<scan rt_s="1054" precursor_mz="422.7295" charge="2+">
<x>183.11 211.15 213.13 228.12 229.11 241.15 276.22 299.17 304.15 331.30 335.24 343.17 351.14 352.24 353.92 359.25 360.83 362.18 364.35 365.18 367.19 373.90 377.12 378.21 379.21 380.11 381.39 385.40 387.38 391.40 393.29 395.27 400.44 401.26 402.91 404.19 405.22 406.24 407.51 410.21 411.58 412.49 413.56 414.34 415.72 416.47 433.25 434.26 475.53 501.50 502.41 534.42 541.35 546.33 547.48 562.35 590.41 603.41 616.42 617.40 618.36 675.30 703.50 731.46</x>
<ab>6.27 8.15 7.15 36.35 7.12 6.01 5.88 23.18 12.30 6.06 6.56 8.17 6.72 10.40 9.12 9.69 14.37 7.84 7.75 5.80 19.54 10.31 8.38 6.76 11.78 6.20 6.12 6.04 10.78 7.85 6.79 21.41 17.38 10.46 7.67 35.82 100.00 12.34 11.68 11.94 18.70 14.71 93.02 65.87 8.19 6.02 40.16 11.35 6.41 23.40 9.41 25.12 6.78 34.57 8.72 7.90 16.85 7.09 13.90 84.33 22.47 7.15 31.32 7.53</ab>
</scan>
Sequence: LNAIEER
Estimated probability: 98%
Modifications: none; Molecular formula: C35H61N11O13; Error: -0.7 ppm; Explained intensity: 37%; Backbone bonds with an ion: 5 of 6; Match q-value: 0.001; Observed mass: 843.444 Da
Identified fragments: [(413.56, "parent-H2O++"), (617.40, "y5"), (433.25, "y3"), (228.12, "b2"), (546.33, "y4"), (299.17, "b3"), (618.36, "y5 iso1"), (395.27, "b4-NH3"), (304.15, "y2"), (434.26, "y3 iso1"), (547.48, "y4 iso1"), (211.15, "b2-NH3"), (731.46, "y6"), (541.35, "b5")]

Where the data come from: The sample: run type: fraction series; organism: Methanosaeta and Candidatus Velamenicoccus archaeovorus (enrichment culture); material: cells; medium: methanogenic medium with limonene as carbon source; fraction: gel slice 01. Cleaved with trypsin. For these measurements the instrument was LTQ Orbitrap Velos and fragmentation was done by CID. Fragments were measured at unit resolution, so match them within 0.5 m/z.